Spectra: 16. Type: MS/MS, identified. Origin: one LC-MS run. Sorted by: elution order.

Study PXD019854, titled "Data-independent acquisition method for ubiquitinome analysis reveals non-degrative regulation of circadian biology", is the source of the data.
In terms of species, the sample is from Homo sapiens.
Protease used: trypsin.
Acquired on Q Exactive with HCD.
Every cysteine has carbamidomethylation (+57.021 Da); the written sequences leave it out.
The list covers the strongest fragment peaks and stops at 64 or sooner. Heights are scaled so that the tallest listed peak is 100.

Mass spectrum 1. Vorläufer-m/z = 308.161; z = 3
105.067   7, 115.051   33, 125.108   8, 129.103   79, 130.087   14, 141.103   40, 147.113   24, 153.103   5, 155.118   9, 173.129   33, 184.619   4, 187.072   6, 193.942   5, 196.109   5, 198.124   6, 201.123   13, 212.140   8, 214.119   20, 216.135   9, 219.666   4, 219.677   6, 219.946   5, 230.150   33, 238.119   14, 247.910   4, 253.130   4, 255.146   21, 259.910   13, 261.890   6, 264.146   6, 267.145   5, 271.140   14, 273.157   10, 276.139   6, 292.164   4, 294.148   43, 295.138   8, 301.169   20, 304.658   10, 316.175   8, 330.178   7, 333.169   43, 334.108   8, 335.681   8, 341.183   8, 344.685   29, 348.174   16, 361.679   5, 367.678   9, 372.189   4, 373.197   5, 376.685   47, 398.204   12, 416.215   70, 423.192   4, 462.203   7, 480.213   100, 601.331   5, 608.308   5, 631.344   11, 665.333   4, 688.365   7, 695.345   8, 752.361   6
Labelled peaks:
129.103,y1-H2O+
294.148,y2+
230.150,y2-CH4SO+
147.113,y1+
348.174,y6++
130.087,y1-NH3+
631.344,y6-CH4SO+
304.658,y5++
695.345,y6+
316.175,y6-CH4SO++
276.139,y2-H2O+
608.308,y5+
Candidates:
1. NISNTVM(+15.99)K 0.90
Mods: oxidation on M7
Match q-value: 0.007
Species: Homo sapiens

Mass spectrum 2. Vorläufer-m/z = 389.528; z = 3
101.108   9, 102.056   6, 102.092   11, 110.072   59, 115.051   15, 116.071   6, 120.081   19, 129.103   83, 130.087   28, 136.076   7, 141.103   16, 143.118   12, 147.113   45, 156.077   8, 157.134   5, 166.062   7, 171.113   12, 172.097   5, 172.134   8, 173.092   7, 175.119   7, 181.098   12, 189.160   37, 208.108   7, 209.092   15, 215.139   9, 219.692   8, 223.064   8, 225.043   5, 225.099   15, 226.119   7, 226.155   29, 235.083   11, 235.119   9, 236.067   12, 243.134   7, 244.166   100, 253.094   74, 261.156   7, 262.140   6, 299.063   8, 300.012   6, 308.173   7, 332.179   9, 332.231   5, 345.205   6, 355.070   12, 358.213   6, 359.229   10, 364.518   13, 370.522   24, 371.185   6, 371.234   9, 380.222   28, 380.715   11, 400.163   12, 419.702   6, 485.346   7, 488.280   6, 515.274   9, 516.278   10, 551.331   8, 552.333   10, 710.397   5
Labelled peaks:
244.166,y2+
129.103,y1-H2O+
253.094,b2+
110.072,imm H
147.113,y1+
226.155,y2-H2O+
130.087,y1-NH3+
120.081,imm F
225.099,a2+
400.163,b3+
235.083,b2-H2O+
101.108,imm K
710.397,y5+
Candidates:
1. DHFGSK(+114.04)HPK 0.98
Mods: a diglycine remnant of ubiquitin on K6
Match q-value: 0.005
Species: Homo sapiens

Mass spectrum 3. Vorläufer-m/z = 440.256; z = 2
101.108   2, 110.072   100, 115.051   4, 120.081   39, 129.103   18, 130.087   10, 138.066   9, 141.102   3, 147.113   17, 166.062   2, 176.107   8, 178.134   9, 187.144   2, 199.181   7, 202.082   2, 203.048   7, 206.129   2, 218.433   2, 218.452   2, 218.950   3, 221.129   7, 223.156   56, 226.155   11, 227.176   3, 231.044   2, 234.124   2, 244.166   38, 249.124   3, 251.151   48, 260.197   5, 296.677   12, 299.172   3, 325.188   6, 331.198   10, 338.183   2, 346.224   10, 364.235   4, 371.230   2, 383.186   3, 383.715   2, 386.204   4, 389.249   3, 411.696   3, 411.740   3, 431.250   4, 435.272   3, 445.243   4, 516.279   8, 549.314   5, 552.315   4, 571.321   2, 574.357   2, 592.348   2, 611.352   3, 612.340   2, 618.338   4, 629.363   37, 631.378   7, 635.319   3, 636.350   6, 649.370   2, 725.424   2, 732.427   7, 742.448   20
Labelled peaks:
110.072,imm H
223.156,a2+
251.151,b2+
244.166,y2+
629.363,y6+
742.448,y7+
129.103,y1-H2O+
147.113,y1+
226.155,y2-H2O+
130.087,y1-NH3+
331.198,y3+
346.224,b3-H2O+
516.279,y5+
199.181,internal LL-CO
636.350,b6+
549.314,b5+
386.204,internal LANS
445.243,y4+
364.235,b3+
618.338,b6-H2O+
431.250,p-H2O++
435.272,b4+
227.176,internal LL
611.352,y6-H2O+
299.172,internal LAN
101.108,imm K
725.424,y7-NH3+
612.340,y6-NH3+
202.082,internal NS
Candidates:
1. HLLANSPK 0.99
Mods: none
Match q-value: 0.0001
Species: Homo sapiens

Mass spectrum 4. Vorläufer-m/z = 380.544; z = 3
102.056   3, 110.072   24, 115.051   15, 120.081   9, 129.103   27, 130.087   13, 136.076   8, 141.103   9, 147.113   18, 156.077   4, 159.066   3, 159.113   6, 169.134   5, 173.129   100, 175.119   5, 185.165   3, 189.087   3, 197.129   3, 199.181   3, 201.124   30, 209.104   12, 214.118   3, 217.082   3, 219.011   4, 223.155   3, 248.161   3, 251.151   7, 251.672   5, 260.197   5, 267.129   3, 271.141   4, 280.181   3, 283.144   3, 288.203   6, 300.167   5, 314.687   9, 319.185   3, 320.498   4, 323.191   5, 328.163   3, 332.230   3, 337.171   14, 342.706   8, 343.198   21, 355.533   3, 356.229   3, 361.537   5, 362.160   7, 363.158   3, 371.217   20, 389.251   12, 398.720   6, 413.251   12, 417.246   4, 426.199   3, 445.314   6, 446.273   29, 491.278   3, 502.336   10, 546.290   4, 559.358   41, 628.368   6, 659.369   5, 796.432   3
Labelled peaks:
110.072,imm H
398.720,y6++
288.203,y2+
175.119,y1+
659.369,y5+
417.246,y3+
546.290,y4+
102.056,imm E
796.432,y6+
Candidates:
1. TK(+114.04)HLEELR 0.90
Mods: a diglycine remnant of ubiquitin on K2
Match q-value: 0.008
Species: Homo sapiens

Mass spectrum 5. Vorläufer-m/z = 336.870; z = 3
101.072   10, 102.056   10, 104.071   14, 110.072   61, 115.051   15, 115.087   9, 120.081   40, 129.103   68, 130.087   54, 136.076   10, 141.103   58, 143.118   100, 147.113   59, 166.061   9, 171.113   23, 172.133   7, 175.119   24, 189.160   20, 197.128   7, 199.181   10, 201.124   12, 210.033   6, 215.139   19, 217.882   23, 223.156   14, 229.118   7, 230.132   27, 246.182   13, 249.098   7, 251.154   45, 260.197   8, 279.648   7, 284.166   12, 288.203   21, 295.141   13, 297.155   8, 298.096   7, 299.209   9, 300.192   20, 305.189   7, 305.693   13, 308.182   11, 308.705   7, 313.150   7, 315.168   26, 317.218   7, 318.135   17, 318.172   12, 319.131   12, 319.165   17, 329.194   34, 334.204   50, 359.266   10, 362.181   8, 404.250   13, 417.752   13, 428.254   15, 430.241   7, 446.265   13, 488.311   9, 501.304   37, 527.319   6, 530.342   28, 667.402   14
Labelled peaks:
110.072,imm H
334.204,y4++
530.342,y3+
175.119,y1+
288.203,y2+
667.402,y4+
446.265,y6-H2O++
201.124,a2+
102.056,imm E
229.118,b2+
Candidates:
1. VEIHK(+114.04)LR 0.99
Mods: a diglycine remnant of ubiquitin on K5
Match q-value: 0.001
Species: Homo sapiens

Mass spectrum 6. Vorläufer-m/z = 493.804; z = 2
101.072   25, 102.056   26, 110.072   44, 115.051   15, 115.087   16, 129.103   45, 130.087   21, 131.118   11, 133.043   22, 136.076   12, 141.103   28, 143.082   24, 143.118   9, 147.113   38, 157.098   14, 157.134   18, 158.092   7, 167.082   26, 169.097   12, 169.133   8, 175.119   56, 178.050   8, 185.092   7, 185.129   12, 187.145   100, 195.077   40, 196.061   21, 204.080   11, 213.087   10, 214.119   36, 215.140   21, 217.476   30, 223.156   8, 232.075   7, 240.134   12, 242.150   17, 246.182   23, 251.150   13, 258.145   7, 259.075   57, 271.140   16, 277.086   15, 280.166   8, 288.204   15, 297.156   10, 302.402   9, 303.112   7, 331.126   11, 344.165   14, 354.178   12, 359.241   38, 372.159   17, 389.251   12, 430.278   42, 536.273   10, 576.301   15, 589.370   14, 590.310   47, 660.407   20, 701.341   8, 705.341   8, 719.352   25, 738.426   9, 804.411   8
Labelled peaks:
129.103,y1-H2O+
147.113,y1+
214.119,b3+
143.082,b2+
130.087,y1-NH3+
660.407,y5+
115.087,a2+
589.370,y4+
389.251,y2+
Candidates:
1. AAALASLK(+114.04)K 0.90
Mods: a diglycine remnant of ubiquitin on K8
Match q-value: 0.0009
Species: Homo sapiens

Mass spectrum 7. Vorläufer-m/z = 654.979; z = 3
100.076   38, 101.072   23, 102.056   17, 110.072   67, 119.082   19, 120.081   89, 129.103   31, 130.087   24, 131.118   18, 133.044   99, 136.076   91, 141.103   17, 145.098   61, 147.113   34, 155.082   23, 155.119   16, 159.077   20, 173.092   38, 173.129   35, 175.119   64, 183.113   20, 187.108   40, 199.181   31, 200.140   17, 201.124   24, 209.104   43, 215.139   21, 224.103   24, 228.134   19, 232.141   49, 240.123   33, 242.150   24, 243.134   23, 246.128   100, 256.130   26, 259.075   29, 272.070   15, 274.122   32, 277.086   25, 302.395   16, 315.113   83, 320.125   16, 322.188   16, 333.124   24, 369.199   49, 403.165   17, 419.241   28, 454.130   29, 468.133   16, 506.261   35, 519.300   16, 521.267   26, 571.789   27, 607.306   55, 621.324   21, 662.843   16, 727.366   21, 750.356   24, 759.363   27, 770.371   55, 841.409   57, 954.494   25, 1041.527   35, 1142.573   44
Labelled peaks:
246.128,internal CI-CO
133.044,imm C(cam)
136.076,imm Y
315.113,b3-H2O+
110.072,imm H
175.119,y1+
145.098,a2+
841.409,y7+
607.306,y5+
770.371,y6+
369.199,y3+
232.141,y2+
1142.573,y10+
173.092,b2+
506.261,y4+
1041.527,y9+
173.129,internal VT-CO
274.122,internal CI
259.075,internal EM(+15.99)-H2O
759.363,y13++
571.789,y10++
521.267,y9++
277.086,internal EM(+15.99)
954.494,y8+
750.356,y13-H2O++
333.124,b3+
201.124,internal VT
155.082,b2-H2O+
243.134,internal IE
215.139,internal IE-CO
621.324,y11++
727.366,y13-CH4SO++
183.113,internal VT-H2O
102.056,imm E
403.165,internal CIE
Candidates:
1. ATCIEM(+15.99)VTSLAYTHHGR 0.99
Mods: oxidation on M6
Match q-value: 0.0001
Species: Homo sapiens

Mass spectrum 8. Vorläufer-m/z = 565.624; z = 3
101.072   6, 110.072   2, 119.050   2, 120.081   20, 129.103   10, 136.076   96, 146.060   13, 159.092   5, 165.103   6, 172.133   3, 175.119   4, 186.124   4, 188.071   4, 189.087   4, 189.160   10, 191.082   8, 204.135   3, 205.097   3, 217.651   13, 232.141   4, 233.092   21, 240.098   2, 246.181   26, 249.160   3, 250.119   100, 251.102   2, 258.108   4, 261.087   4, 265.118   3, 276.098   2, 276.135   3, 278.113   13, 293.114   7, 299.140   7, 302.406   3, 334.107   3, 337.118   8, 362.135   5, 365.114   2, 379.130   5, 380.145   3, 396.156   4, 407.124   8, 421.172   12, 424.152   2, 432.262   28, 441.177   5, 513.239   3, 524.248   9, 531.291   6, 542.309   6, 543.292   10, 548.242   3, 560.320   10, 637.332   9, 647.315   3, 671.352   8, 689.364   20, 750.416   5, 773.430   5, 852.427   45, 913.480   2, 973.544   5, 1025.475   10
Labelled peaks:
120.081,imm F
101.072,imm Q
531.291,y4+
973.544,y7+
773.430,y5+
175.119,y1+
276.135,b2+
647.315,b10++
Candidates:
1. FQAM(+15.99)DISLK(+114.04)ENLR 0.90
Mods: oxidation on M4 and a diglycine remnant of ubiquitin on K9
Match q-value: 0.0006
Species: Homo sapiens

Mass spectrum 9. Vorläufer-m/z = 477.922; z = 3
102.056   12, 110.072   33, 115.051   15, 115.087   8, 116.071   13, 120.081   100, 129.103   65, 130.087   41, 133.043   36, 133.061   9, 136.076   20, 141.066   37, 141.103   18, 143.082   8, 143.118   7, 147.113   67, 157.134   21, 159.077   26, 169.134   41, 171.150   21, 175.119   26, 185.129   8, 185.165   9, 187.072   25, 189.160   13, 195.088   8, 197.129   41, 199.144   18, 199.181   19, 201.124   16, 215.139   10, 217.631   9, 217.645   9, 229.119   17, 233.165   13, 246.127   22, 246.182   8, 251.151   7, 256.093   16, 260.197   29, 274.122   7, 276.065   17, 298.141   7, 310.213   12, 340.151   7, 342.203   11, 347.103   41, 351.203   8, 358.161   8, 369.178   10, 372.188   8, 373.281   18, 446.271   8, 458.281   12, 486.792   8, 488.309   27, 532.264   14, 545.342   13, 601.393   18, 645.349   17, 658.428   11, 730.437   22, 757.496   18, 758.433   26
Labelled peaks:
147.113,y1+
129.103,y1-H2O+
347.103,b3+
130.087,y1-NH3+
133.043,imm C(cam)
260.197,y2+
488.309,y4+
159.077,a2+
187.072,b2+
730.437,y6+
373.281,y3+
601.393,y5+
102.056,imm E
342.203,internal IDL
486.792,y7++
358.161,internal EID
340.151,internal EID-H2O
Candidates:
1. ADCIK(+114.04)EIDLLK 0.99
Mods: a diglycine remnant of ubiquitin on K5
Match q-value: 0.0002
Species: Homo sapiens

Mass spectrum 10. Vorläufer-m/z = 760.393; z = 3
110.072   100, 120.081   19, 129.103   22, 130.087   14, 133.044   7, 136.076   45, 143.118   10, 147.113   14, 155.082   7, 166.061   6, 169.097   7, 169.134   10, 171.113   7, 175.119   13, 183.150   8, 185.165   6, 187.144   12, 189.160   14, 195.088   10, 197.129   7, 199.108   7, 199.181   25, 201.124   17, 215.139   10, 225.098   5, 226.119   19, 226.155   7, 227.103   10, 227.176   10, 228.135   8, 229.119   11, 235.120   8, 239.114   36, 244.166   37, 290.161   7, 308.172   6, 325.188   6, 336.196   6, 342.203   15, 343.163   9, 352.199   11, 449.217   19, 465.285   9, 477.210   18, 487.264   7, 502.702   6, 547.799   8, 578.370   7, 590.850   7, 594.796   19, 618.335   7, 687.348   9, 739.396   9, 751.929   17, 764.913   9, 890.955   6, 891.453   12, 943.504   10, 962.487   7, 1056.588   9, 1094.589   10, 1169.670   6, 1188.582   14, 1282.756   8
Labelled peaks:
136.076,imm Y
199.181,a2+
594.796,y9++
342.203,b3+
1188.582,y9+
175.119,y1+
891.453,y6+
227.176,b2+
618.335,y4+
962.487,y7+
133.044,imm C(cam)
Candidates:
1. IIDINYYPVPEACLSNK(+114.04)R 0.90
Mods: a diglycine remnant of ubiquitin on K17
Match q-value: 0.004
Species: Homo sapiens
Likely also present: HTIIISWGGVNVPK/2 at m/z 760.94, with y1+ 147.113, b2+ 239.114, y2+ 244.166, b3+ 352.199, b4+ 465.285, b5+ 578.370, y9+ 943.504, y10+ 1056.588, y11+ 1169.670, y12+ 1282.756

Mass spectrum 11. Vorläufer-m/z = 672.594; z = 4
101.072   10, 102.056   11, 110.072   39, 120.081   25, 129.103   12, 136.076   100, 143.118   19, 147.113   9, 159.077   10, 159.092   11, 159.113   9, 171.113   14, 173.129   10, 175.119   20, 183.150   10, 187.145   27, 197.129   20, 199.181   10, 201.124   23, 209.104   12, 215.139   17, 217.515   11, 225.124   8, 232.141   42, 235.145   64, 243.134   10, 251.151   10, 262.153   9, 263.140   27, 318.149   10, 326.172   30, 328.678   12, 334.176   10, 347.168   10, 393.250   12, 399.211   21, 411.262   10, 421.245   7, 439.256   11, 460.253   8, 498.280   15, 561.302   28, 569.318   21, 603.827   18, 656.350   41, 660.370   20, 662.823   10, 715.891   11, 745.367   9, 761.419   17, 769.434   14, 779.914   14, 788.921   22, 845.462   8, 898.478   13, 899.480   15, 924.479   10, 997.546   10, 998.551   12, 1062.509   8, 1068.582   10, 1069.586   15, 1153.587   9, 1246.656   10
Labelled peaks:
136.076,imm Y
235.145,a2+
232.141,y2+
110.072,imm H
561.302,y5+
263.140,b2+
660.370,y6+
175.119,y1+
761.419,y7+
662.823,b12++
318.149,internal AVM(+15.99)
347.168,y3+
334.176,b3+
924.479,y8+
101.072,imm Q
1153.587,y11+
460.253,y4+
Candidates:
1. YVAVM(+15.99)PPHIGDQPLTGAYTVTLDGR 0.99
Mods: oxidation on M5
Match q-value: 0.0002
Species: Homo sapiens

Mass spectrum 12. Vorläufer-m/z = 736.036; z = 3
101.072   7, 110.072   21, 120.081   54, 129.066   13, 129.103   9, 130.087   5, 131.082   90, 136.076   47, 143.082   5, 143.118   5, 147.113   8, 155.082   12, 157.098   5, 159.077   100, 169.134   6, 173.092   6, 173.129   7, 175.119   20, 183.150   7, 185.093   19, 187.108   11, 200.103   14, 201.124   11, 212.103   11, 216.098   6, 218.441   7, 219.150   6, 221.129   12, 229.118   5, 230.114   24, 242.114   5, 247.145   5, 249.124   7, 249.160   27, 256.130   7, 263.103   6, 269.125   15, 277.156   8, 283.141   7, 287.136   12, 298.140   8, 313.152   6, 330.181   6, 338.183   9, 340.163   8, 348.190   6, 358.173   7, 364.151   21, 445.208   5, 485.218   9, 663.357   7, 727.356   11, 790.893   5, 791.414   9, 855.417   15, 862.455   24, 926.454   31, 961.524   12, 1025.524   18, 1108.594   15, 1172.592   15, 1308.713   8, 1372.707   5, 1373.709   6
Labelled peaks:
159.077,b2+
131.082,a2+
120.081,imm F
136.076,imm Y
926.454,y6+
862.455,y6-CH4SO+
230.114,b3+
364.151,internal TFD
175.119,y1+
1025.524,y7+
855.417,y5+
269.125,b4-H2O+
1108.594,y8-CH4SO+
1172.592,y8+
200.103,internal AQ
129.066,internal AG
961.524,y7-CH4SO+
287.136,b4+
221.129,internal TF-CO
155.082,internal AT-H2O
212.103,b3-H2O+
727.356,y4+
201.124,internal LS
791.414,y5-CH4SO+
485.218,y3+
338.183,y2+
1308.713,y10-CH4SO+
340.163,b5-H2O+
663.357,y4-CH4SO+
101.072,imm Q
358.173,b5+
173.129,internal LS-CO
249.124,internal TF
173.092,internal AT
219.150,internal FV-CO
263.103,internal FD
330.181,a5+
348.190,internal SLF
1373.709,y10+ 13C
229.118,internal DL
1372.707,y10+
143.082,internal AA
247.145,internal FV
Candidates:
1. SAAGATFDLSLFVAQK(+114.04)M(+15.99)YR 0.99
Mods: a diglycine remnant of ubiquitin on K16 and oxidation on M17
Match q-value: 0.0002
Species: Homo sapiens

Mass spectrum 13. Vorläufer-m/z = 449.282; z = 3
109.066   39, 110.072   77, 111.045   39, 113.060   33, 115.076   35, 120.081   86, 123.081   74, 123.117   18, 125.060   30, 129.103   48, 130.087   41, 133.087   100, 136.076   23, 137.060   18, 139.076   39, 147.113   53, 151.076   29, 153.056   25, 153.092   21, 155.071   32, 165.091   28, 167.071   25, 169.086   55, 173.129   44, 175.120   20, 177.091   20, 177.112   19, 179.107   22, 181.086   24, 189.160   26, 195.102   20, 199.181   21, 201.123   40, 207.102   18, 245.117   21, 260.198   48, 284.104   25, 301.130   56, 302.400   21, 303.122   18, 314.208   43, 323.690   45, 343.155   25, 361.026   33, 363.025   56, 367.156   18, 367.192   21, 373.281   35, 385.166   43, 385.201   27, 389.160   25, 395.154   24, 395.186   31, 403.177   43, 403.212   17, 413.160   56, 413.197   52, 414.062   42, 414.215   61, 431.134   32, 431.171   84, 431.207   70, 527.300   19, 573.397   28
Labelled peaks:
120.081,imm F
110.072,imm H
414.215,b3+
147.113,y1+
129.103,y1-H2O+
260.198,y2+
130.087,y1-NH3+
373.281,y3+
573.397,y5+
136.076,imm Y
527.300,b4+
Candidates:
1. IYHLFVSLLLK 0.99
Mods: none
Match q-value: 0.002
Species: Homo sapiens

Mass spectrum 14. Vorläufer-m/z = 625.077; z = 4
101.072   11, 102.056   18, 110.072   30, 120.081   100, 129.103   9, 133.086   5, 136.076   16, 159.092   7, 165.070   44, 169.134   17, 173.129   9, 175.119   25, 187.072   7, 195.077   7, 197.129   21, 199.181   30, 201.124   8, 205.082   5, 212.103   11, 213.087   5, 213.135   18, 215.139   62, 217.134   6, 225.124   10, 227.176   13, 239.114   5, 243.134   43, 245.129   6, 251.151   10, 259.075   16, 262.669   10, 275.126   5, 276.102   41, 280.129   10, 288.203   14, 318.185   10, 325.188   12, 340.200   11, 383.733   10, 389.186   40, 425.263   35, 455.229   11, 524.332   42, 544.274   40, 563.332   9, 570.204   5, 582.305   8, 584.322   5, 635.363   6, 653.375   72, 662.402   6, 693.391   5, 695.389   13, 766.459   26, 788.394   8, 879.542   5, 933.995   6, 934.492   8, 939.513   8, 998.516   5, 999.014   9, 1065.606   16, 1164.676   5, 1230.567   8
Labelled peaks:
120.081,imm F
653.375,y5+
215.139,internal LE-CO
243.134,internal LE
524.332,y4+
276.102,b2+
389.186,b3+
425.263,y3+
110.072,imm H
199.181,internal LL-CO
766.459,y6+
175.119,y1+
102.056,imm E
213.135,y3++
1065.606,y9+
259.075,b2-NH3+
288.203,y2+
227.176,internal LL
325.188,b3-CH4SO+
212.103,b2-CH4SO+
101.072,imm Q
262.669,y4++
225.124,internal LE-H2O
383.733,y6++
318.185,y5-H2O++
251.151,internal HL
999.014,y17++ 13C
173.129,internal TV-CO
934.492,y16++ 13C
201.124,internal TV
187.072,internal GE
635.363,y5-H2O+
933.995,y16++
1164.676,y10+
879.542,y7+
998.516,y17++
239.114,internal HT
Candidates:
1. M(+15.99)QLLETEFSHTVGELIEVHLR 0.99
Mods: oxidation on M1
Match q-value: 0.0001
Species: Homo sapiens

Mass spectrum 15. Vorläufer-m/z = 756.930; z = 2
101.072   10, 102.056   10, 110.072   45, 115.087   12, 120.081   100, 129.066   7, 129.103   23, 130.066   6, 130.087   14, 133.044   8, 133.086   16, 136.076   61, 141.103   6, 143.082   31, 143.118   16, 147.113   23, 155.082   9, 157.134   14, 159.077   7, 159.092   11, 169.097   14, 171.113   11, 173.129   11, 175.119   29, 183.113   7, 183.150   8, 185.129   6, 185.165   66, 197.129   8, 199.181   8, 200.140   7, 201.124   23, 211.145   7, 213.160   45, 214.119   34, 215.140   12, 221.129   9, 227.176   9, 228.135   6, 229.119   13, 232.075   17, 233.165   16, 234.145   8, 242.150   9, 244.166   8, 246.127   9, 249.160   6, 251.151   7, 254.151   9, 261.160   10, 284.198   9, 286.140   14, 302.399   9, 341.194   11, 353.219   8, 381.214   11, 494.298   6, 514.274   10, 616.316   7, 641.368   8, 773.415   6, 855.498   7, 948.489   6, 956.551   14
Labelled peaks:
120.081,imm F
185.165,a2+
213.160,b2+
129.103,y1-H2O+
147.113,y1+
130.087,y1-NH3+
956.551,y8+
381.214,y3+
284.198,b3+
234.145,y2+
133.044,imm C(cam)
641.368,y5+
855.498,y7+
494.298,y4+
Candidates:
1. LVACITTLFLFSK 0.99
Mods: only the fixed ones
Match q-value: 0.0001
Species: Homo sapiens

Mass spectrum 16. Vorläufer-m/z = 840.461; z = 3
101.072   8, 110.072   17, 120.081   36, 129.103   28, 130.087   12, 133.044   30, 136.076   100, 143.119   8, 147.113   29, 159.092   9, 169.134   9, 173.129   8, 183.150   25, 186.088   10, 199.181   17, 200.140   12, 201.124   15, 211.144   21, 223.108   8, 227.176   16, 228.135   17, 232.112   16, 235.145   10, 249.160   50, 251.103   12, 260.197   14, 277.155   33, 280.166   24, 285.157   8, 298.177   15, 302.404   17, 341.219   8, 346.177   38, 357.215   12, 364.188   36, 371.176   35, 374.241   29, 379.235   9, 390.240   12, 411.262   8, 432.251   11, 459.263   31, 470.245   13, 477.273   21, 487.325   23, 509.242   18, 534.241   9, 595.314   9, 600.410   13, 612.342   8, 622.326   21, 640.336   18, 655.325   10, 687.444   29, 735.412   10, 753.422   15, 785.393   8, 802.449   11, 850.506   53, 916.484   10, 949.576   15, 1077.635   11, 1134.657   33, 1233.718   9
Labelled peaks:
136.076,imm Y
850.506,y7+
249.160,a2+
346.177,b3-H2O+
364.188,b3+
371.176,internal PLC
1134.657,y11+
277.155,b2+
133.044,imm C(cam)
147.113,y1+
687.444,y6+
374.241,y3+
129.103,y1-H2O+
183.150,internal PL-CO
487.325,y4+
622.326,b5-H2O+
477.273,internal LSYL
211.144,internal PL
640.336,b5+
509.242,b4-H2O+
199.181,internal LL-CO
228.135,internal LN
227.176,internal LL
949.576,y8+
753.422,b6+
201.124,internal LS
260.197,y2+
470.245,internal PLCV
600.410,y5+
130.087,y1-NH3+
357.215,y3-NH3+
251.103,internal SY
200.140,internal LN-CO
390.240,internal YLL
1077.635,y10+
802.449,y15++
916.484,b7+
735.412,b6-H2O+
186.088,internal GGA
534.241,internal YPLC
1233.718,y12+
612.342,a5+
341.219,internal LLN
223.108,internal SY-CO
173.129,internal LS-CO
285.157,internal VGGA
Candidates:
1. YLSYLLYPLCVGGAVYSLLNIK 0.99
Mods: only the fixed ones
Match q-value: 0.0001
Species: Homo sapiens